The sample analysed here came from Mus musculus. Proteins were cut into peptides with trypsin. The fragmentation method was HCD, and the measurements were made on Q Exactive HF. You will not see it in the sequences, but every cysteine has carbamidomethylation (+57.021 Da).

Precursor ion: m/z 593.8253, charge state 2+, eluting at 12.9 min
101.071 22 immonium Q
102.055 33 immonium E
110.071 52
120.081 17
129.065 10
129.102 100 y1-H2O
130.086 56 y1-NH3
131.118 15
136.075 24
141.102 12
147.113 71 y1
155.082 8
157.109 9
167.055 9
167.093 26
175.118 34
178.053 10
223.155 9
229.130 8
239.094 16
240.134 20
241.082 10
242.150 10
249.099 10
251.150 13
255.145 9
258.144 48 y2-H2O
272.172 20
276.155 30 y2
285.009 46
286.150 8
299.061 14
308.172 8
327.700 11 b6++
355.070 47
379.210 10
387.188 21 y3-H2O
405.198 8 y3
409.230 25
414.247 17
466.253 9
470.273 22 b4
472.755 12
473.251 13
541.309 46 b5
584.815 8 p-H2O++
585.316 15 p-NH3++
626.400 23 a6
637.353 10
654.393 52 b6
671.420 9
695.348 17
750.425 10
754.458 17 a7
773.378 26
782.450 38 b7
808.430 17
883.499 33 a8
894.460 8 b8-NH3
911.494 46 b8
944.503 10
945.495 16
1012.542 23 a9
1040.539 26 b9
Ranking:
1. RALEALQEEK - firm
Formula: C50H87N15O18; Calculated monoisotopic mass: 1185.6354 Da; Intensity explained: 53%; Cleavages seen: 6 of 9; Source protein: NACHT, LRR and PYD domains-containing protein 3 (Nlrp3, Q8R4B8); Observed mass: 1185.636 Da